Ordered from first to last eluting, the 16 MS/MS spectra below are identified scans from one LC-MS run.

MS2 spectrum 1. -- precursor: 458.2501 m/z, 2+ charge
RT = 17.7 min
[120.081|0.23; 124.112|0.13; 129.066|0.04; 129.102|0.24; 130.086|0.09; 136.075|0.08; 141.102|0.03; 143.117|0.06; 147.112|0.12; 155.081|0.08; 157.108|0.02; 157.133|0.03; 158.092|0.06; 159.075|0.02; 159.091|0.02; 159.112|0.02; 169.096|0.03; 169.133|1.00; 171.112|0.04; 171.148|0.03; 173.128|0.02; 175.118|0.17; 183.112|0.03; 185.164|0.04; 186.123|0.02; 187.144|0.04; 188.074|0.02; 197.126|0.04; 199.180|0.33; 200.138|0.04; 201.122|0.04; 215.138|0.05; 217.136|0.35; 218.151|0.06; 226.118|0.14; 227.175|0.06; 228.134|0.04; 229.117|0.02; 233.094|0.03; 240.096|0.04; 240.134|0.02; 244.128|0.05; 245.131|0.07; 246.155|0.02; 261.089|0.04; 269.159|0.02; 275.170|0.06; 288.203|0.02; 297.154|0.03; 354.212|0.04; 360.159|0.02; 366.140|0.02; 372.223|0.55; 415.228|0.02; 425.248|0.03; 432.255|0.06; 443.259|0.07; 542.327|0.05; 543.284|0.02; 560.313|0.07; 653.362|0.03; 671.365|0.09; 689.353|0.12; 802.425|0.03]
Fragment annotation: {"y1-H2O": 129.10, "y1-NH3": 130.09, "y1": 147.11, "y2-H2O": 200.14, "y2-NH3": 201.12, "a2": 217.14, "y2": 218.15, "internal APG": 226.12, "b2": 245.13, "y3": 275.17, "internal APGA": 297.15, "y4-H2O": 354.21, "internal MEV": 360.16, "y4": 372.22, "y5": 443.26, "y6": 542.33, "y7-H2O": 653.36, "y7": 671.37}
First choice: LMEVAPGAK
How sure: 99%
Stretches of unproven order: L1-M2

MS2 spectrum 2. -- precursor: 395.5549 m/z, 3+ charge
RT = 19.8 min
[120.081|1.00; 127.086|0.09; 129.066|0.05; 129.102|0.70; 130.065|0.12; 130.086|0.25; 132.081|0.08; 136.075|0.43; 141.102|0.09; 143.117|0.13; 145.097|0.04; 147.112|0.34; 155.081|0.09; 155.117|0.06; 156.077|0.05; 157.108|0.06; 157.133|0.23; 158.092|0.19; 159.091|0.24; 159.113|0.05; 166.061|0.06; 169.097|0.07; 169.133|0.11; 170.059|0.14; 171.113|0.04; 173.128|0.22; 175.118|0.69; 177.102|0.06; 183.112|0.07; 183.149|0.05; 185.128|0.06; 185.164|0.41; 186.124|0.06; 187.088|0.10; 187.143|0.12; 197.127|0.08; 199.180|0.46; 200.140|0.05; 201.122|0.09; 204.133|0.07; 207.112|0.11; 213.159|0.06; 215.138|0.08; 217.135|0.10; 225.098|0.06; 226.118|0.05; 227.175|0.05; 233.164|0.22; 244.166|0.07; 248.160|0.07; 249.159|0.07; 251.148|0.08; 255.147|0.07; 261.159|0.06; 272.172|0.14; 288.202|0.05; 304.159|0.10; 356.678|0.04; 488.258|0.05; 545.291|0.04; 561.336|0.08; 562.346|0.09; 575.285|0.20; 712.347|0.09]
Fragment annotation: {"F immonium": 120.08, "y1-H2O": 157.11, "y1-NH3": 158.09, "y1": 175.12, "a2": 185.16, "b2": 213.16, "y6^2": 356.68, "y4": 488.26, "y5": 575.29, "y6": 712.35}
First choice: VLFIHSQANR
How sure: 95%
Stretches of unproven order: V1-L2, F3-I4, Q7-N9

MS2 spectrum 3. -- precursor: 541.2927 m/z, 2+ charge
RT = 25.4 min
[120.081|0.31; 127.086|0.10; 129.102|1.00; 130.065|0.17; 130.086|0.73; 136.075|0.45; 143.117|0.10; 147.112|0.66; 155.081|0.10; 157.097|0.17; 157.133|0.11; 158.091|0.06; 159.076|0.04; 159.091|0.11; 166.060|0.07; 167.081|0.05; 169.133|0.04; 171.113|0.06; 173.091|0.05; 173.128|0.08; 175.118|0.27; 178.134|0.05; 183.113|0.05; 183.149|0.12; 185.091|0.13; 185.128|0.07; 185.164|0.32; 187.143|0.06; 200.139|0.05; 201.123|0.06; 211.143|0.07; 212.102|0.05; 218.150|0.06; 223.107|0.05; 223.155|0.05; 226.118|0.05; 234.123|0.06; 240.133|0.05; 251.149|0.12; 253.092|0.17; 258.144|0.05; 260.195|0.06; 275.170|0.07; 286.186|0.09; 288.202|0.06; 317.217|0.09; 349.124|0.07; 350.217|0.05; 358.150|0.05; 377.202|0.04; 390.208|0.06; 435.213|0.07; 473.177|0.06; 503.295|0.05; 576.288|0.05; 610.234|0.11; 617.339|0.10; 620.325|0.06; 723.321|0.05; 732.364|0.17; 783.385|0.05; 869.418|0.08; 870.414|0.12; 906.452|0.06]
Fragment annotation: {"y1-H2O": 129.10, "y1-NH3": 130.09, "y1": 147.11, "W immonium": 159.09, "a2": 185.16, "y2": 260.20, "y3": 317.22, "b3": 350.22, "internal NWG": 358.15, "y7^2": 435.21, "internal DNWG": 473.18, "y4": 503.30, "y5": 617.34, "y6": 732.36, "y7": 869.42}
First choice: VLHDNWGIK
How sure: 99%
Source protein: Glyceraldehyde-3-phosphate dehydrogenase (ACCUM_1152, A0A5S4ET01)
Stretches of unproven order: V1-L2

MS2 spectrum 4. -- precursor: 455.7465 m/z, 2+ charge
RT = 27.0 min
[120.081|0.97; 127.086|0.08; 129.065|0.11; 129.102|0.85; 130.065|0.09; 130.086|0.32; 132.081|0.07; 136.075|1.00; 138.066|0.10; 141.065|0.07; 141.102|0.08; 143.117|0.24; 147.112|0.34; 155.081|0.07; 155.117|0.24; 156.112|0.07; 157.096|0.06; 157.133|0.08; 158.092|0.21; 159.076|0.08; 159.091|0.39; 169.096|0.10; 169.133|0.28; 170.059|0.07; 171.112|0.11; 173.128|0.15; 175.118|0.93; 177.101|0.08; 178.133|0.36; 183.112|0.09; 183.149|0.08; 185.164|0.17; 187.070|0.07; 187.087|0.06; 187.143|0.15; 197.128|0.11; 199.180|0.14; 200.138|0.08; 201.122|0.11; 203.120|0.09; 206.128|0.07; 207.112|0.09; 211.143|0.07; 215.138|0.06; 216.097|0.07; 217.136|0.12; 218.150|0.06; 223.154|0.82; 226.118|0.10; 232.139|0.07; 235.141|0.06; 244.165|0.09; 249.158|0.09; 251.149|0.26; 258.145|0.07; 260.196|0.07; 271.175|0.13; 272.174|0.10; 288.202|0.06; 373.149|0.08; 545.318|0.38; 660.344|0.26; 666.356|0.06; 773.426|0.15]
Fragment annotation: {"y1-NH3": 158.09, "W immonium": 159.09, "y1": 175.12, "a2": 223.15, "b2": 251.15, "y2-NH3": 271.18, "y2": 288.20, "internal DAW": 373.15, "y4": 545.32, "y5": 660.34, "y6": 773.43}
First choice: HIDAWLR
How sure: 95%
Stretches of unproven order: A4-W5

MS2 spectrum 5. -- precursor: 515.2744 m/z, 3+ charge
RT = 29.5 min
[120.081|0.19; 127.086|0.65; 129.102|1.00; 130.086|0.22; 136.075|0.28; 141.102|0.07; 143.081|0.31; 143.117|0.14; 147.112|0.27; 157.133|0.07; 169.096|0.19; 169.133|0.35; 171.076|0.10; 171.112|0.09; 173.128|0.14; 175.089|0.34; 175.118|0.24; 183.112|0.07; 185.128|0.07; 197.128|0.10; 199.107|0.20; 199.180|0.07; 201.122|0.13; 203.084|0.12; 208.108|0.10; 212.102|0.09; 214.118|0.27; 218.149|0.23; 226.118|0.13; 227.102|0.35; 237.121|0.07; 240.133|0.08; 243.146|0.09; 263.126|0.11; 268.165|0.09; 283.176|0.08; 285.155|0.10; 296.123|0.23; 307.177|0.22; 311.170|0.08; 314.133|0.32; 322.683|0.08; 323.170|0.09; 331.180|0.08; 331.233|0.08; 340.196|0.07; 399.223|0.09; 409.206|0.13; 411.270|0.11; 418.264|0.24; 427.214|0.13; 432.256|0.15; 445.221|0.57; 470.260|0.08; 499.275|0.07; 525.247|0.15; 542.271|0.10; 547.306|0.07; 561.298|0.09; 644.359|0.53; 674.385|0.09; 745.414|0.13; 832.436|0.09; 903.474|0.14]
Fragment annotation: {"y1-H2O": 129.10, "y1-NH3": 130.09, "y1": 147.11, "a2": 175.09, "y2-NH3": 201.12, "b2": 203.08, "y2": 218.15, "b5-NH3^2": 263.13, "internal PVA": 268.17, "internal PES-H2O": 296.12, "internal NPV": 311.17, "internal PES": 314.13, "y6^2": 322.68, "b3": 331.18, "y3": 331.23, "internal KNP": 340.20, "y4": 418.26, "b4-H2O": 427.21, "b4": 445.22, "b5-NH3": 525.25, "b5": 542.27, "y5": 547.31, "y6": 644.36, "y8": 832.44, "y9": 903.47}
First choice: AMKNPVASTPESIAK
How sure: 99%
Stretches of unproven order: A1-M2, S8-T9

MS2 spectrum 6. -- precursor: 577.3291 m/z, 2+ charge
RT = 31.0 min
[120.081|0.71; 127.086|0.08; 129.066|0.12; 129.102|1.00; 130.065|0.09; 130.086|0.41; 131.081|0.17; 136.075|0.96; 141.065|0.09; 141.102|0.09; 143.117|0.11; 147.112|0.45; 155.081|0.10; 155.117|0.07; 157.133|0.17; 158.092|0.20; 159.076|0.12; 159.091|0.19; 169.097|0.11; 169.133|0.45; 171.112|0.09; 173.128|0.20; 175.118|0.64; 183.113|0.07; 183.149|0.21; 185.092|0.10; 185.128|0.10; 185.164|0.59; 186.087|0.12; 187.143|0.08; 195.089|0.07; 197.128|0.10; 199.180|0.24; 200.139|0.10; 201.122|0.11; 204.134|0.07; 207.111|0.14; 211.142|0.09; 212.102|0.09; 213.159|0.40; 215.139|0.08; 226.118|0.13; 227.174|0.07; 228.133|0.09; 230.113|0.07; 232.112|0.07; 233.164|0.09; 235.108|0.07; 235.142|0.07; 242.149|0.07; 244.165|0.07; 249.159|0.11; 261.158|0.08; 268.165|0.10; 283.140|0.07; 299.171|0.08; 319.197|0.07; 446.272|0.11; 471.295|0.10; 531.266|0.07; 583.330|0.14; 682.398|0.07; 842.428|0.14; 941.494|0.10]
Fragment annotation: {"y1-NH3": 158.09, "y1": 175.12, "a2": 185.16, "b2": 213.16, "y4": 446.27, "y5": 583.33, "y6": 682.40, "y7": 842.43, "y8": 941.49}
First choice: VLVC[Carbamidomethyl]VHGLTR
How sure: 99%
Stretches of unproven order: V1-L2, G7-T9

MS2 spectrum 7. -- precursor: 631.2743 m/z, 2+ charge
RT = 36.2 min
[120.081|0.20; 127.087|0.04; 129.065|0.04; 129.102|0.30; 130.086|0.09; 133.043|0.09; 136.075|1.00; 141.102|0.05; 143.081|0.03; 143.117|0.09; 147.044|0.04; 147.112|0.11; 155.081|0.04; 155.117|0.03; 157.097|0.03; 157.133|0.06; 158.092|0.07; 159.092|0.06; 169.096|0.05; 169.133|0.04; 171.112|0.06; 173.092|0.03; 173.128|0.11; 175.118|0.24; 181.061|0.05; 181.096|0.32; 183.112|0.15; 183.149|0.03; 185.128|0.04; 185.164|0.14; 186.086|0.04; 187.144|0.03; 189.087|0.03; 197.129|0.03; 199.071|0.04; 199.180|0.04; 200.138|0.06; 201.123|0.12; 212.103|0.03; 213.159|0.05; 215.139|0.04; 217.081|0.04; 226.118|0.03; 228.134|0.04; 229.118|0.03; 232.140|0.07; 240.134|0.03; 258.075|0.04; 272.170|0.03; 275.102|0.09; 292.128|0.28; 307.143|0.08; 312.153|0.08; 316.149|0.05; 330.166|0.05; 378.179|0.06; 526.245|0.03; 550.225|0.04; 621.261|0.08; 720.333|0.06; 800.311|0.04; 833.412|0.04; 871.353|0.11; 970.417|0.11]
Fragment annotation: {"C(cam) immonium": 133.04, "Y immonium": 136.08, "y1-NH3": 158.09, "y1": 175.12, "y2": 232.14, "b2-NH3": 275.10, "b2": 292.13, "y4": 526.25, "y6": 800.31, "y7": 871.35, "y8": 970.42}
First choice: YQVANC[Carbamidomethyl]YMGR
How sure: 99%
Stretches of unproven order: Y1-Q2, N5-C6, Y7-M8

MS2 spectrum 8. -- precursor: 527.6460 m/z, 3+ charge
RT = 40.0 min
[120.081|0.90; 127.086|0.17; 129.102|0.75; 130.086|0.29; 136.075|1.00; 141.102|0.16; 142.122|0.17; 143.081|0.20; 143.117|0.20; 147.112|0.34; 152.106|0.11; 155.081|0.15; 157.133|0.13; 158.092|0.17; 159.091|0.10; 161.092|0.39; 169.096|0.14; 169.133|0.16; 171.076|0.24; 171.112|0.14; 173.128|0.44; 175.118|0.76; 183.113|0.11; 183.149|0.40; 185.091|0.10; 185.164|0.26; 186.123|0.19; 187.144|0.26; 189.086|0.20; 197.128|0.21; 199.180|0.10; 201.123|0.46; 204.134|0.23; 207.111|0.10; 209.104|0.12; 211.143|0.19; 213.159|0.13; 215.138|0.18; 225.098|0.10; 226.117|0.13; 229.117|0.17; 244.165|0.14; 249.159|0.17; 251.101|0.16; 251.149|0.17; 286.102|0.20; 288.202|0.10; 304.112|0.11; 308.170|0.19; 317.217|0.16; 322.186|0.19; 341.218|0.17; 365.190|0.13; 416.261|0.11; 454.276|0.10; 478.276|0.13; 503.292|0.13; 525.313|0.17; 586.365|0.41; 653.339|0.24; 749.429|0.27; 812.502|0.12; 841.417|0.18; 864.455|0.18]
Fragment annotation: {"y1-H2O": 129.10, "y1-NH3": 130.09, "a2": 143.12, "y1": 147.11, "b2": 171.11, "y2-H2O": 186.12, "y2": 204.13, "b3": 308.17, "y3": 317.22, "y4": 454.28, "b5": 478.28, "y5": 525.31}
First choice: IGHVAPLTGPIAHLGK
How sure: 90%
Stretches of unproven order: I1-G2, V4-A5, P6-I11

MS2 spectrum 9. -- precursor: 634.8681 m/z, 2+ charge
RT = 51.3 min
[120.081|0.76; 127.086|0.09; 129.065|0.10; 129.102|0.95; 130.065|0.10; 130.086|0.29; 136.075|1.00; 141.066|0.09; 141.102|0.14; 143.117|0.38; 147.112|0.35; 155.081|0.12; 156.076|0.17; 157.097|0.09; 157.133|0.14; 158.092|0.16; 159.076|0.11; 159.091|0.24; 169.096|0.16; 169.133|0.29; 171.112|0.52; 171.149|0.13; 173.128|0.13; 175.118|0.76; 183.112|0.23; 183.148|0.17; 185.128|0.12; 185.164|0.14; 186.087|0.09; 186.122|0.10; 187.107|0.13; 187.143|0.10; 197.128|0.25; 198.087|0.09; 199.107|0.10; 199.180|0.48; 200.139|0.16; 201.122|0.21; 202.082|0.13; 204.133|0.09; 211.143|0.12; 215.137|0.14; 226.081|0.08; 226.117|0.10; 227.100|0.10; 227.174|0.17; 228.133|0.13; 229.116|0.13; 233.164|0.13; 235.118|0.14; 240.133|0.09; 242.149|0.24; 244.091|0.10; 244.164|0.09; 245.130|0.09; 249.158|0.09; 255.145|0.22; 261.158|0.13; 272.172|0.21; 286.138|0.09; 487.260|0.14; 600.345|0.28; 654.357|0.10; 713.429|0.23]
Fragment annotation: {"a2": 143.12, "y1-NH3": 158.09, "b2": 171.11, "y1": 175.12, "b3": 242.15, "y2-NH3": 255.15, "y2": 272.17, "y4": 487.26, "y5": 600.35, "y6": 713.43}
First choice: IGASNLLITNPR
How sure: 99%
Source protein: Long-chain-fatty-acid--CoA ligase (ACCUM_1982, A0A5S4F304)
Stretches of unproven order: I1-G2, S4-L6, T9-N10

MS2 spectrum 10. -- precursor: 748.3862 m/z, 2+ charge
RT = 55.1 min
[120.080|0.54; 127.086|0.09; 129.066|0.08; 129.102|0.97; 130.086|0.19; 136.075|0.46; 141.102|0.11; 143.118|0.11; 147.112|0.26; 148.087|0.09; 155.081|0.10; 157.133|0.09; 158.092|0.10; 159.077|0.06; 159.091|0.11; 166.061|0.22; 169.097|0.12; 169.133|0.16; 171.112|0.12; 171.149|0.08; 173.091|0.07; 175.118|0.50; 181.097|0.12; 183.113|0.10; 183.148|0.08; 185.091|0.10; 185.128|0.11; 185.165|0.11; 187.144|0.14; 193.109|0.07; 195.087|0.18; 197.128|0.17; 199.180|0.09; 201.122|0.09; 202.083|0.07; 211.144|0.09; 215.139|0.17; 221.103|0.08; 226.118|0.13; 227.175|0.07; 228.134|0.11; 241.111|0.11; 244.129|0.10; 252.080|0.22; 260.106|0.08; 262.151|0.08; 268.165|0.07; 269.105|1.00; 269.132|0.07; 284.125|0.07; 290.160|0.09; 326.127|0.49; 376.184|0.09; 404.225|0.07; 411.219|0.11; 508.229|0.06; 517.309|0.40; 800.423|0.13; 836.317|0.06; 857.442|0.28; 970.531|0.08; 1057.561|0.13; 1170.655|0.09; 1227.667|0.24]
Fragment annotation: {"y1-NH3": 158.09, "y1": 175.12, "internal GPA": 226.12, "a2": 241.11, "y2": 262.15, "internal LGP": 268.17, "b2": 269.11, "internal PAD": 284.13, "b3": 326.13, "y4": 404.23, "b5-H2O": 508.23, "y5": 517.31, "y8": 800.42, "y9": 857.44, "y10": 970.53, "y11": 1057.56, "y12": 1170.66, "y13": 1227.67}
First choice: MHGLSLGPADLAASR
How sure: 99%
Stretches of unproven order: M1-H2, P8-D10

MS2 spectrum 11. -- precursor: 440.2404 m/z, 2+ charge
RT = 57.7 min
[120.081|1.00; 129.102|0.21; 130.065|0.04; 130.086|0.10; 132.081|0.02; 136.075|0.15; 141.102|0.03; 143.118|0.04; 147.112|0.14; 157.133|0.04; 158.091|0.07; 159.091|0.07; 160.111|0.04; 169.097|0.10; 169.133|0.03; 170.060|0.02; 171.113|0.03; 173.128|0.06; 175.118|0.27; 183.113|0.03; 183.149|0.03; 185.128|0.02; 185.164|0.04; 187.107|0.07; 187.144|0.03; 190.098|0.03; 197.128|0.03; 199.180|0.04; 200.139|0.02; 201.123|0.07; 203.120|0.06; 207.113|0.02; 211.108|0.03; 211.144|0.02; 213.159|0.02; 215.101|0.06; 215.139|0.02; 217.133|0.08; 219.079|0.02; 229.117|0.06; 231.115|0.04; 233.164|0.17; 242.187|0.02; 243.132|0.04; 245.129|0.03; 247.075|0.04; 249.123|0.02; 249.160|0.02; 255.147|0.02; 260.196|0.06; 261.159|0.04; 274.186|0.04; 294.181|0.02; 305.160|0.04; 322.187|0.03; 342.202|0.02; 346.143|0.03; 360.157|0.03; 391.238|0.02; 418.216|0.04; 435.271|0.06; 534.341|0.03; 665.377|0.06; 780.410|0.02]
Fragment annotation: {"F immonium": 120.08, "y1-NH3": 158.09, "y1": 175.12, "internal VI-CO": 185.16, "a2": 187.11, "internal MV-CO": 203.12, "internal VI": 213.16, "b2": 215.10, "internal DM-CO": 219.08, "internal MV": 231.12, "internal IF-CO": 233.16, "internal DM": 247.08, "internal IF": 261.16, "y2-NH3": 305.16, "y2": 322.19, "b3": 346.14, "y3": 435.27, "y4": 534.34, "y5": 665.38, "y6": 780.41}
First choice: VDMVIFR
How sure: 99%
Stretches of unproven order: none

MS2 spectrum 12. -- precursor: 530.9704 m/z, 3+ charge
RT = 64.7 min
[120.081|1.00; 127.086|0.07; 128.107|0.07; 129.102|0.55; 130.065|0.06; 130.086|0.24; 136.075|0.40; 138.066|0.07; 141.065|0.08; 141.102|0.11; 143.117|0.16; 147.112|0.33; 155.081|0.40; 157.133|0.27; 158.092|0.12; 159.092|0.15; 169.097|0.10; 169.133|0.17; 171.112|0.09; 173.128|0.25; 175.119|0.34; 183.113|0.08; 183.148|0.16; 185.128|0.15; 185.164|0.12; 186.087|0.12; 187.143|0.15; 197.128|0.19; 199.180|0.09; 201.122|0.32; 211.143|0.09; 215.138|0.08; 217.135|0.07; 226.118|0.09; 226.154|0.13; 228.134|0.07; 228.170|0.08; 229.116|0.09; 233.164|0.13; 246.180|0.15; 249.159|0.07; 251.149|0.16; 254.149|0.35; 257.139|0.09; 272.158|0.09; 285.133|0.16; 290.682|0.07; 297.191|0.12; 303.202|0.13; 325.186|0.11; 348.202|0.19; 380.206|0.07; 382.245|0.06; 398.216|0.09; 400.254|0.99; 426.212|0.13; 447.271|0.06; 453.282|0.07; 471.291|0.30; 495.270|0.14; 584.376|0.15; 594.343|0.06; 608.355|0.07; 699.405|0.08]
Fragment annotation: {"F immonium": 120.08, "y1-H2O": 129.10, "y1-NH3": 130.09, "y1": 147.11, "a2": 169.13, "b2": 197.13, "internal APG": 226.12, "y2-H2O": 228.17, "y2": 246.18, "internal PGV": 254.15, "y3": 303.20, "internal APGV": 325.19, "internal PLH": 348.20, "y4-H2O": 382.25, "internal LHF": 398.22, "y4": 400.25, "b4": 447.27, "y5": 471.29, "internal PLHF": 495.27, "y6": 584.38, "b5": 594.34, "internal PLHFI": 608.36, "y7": 699.41}
First choice: VPLHFINADIAPGVK
How sure: 99%
Source protein: Large ribosomal subunit protein bL25 (rplY, A0A080M967)
Stretches of unproven order: V1-P2, L3-H4, I6-A8

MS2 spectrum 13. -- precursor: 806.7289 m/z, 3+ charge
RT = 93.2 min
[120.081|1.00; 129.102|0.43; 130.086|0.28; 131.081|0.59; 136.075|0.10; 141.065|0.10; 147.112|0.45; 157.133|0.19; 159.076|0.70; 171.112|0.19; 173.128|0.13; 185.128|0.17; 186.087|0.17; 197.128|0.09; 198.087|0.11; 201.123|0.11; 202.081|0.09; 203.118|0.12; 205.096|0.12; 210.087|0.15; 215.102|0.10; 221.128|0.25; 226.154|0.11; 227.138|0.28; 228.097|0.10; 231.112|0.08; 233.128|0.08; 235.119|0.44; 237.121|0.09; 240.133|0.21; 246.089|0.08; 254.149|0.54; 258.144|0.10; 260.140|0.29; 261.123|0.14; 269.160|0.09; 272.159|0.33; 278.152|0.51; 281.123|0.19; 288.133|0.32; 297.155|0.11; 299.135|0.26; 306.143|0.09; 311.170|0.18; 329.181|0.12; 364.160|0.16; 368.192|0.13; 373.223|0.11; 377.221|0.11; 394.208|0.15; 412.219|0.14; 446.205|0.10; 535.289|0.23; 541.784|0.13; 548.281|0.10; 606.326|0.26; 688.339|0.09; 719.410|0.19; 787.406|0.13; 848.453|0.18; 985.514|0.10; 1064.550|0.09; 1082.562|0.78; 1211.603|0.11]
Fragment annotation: {"F immonium": 120.08, "y1-H2O": 129.10, "y1-NH3": 130.09, "a2": 131.08, "b2-H2O": 141.07, "y1": 147.11, "internal AI-CO": 157.13, "b2": 159.08, "internal IG": 171.11, "internal SL-CO": 173.13, "internal AI": 185.13, "internal AN": 186.09, "internal SL": 201.12, "internal GGS": 202.08, "internal FG": 205.10, "internal PH": 235.12, "internal GSL-H2O": 240.13, "internal NM": 246.09, "b3-H2O": 254.15, "internal GSL": 258.14, "y2-H2O": 260.14, "y2-NH3": 261.12, "b3": 272.16, "y2": 278.15, "internal GTF-H2O": 288.13, "internal GTF": 306.14, "b4-H2O": 311.17, "b4": 329.18, "internal EPH": 364.16, "y3": 377.22, "b5-H2O": 412.22, "y5": 535.29, "y10^2": 541.78, "internal PHELA": 548.28, "y6": 606.33, "y7": 719.41, "y8": 848.45, "y9": 985.51, "y10-H2O": 1064.55, "y10": 1082.56, "y11": 1211.60}
First choice: SAIGTFGGSLANMEPHELAGTVMK
How sure: 99%
Stretches of unproven order: S1-A2, T5-M13, G20-T21

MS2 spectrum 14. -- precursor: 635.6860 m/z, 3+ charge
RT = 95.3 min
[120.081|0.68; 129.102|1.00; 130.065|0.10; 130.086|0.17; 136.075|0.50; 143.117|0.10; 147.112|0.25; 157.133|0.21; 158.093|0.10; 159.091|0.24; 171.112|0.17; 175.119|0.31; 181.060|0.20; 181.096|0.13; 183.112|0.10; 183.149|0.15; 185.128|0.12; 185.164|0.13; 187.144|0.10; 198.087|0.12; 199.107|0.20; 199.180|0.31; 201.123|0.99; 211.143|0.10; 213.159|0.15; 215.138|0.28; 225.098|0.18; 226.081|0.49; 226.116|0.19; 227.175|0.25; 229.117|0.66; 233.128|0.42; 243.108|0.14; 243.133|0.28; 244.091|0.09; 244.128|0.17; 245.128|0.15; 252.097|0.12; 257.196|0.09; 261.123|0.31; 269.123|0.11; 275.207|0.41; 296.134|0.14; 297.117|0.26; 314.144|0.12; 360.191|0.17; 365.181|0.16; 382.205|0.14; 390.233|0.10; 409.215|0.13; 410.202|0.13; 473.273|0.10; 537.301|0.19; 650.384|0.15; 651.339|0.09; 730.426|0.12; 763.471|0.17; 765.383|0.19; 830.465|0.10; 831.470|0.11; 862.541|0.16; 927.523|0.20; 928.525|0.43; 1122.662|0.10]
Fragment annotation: {"F immonium": 120.08, "y1-H2O": 129.10, "y1-NH3": 130.09, "Y immonium": 136.08, "y1": 147.11, "b2-H2O": 225.10, "b2-NH3": 226.08, "b2": 243.11, "y2-H2O": 257.20, "y2": 275.21, "b3-H2O": 296.13, "b3-NH3": 297.12, "b3": 314.14, "internal PYV": 360.19, "y3": 390.23, "b4-H2O": 409.22, "b4-NH3": 410.20, "internal PYVL": 473.27, "y4": 537.30, "y5": 650.38, "b6-H2O": 651.34, "y6": 763.47, "b7-H2O": 765.38, "y7": 862.54, "y9": 1122.66}
First choice: QNAILENPYVLIFDKK
How sure: 99%
Source protein: Chaperonin GroEL (groL, A0ABX1TY80)
Stretches of unproven order: Q1-N2, I4-N7, P8-Y9

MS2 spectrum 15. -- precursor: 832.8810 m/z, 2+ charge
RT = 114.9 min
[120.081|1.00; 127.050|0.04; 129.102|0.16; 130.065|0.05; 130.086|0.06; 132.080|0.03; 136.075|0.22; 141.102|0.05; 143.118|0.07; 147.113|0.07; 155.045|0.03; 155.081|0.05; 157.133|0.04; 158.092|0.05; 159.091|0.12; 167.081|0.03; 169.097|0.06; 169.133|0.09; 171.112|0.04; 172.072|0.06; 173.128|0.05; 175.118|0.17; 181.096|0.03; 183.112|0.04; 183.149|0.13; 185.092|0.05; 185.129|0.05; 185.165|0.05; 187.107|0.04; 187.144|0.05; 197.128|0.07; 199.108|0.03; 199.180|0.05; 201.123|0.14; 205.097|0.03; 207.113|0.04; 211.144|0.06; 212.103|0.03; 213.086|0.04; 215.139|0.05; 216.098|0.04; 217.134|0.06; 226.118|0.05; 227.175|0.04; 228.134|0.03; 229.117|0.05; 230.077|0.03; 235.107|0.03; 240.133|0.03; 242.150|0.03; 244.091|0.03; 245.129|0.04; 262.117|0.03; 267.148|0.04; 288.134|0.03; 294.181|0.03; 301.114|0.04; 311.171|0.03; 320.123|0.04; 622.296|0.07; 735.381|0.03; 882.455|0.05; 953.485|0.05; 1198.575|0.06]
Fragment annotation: {"F immonium": 120.08, "b2-H2O": 155.05, "y1-NH3": 158.09, "y1": 175.12, "internal FGG": 262.12, "b3": 320.12, "y5": 622.30, "y6": 735.38, "y7": 882.46, "y8": 953.49, "y11": 1198.58}
First choice: GDFFGGMAFLSQMTR
How sure: 99%
Stretches of unproven order: G1-F3, G5-M7, S11-T14

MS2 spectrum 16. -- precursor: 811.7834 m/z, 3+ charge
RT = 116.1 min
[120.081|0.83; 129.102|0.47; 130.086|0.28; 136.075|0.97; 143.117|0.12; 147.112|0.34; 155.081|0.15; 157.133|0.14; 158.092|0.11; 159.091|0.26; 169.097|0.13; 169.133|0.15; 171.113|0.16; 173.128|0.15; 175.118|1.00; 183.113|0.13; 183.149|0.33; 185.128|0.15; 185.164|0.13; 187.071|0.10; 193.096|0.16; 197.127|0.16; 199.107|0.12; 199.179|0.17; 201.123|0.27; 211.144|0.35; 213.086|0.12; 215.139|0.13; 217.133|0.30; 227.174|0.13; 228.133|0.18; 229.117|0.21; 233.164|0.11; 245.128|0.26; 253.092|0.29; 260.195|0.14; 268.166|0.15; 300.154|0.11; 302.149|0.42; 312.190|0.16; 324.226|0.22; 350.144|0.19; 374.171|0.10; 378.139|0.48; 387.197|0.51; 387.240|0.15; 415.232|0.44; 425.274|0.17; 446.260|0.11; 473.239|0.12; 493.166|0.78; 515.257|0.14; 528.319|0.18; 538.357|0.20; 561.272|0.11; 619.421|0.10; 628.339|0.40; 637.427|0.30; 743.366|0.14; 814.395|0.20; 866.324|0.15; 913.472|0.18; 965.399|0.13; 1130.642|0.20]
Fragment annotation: {"Y immonium": 136.08, "y1-NH3": 158.09, "a2": 171.11, "y1": 175.12, "b2": 199.11, "internal EVA": 300.15, "b3": 312.19, "internal PLL": 324.23, "y3": 387.20, "b4": 425.27, "y4": 515.26, "b5": 538.36, "b6-H2O": 619.42, "y5": 628.34, "b6": 637.43, "y6": 743.37, "y7": 814.40, "y8": 913.47}
First choice: TPLLIVPPLINGYEVADLQPDR
How sure: 99%
Stretches of unproven order: T1-P2, P7-E14, P20-D21

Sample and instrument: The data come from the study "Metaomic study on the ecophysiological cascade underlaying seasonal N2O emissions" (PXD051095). Conditions of this sample: organism: wastewater treatment plant microbial community; extract: total protein, tryptic peptides. The proteins had been digested by trypsin. Spectra were recorded on Q Exactive Plus using HCD fragmentation.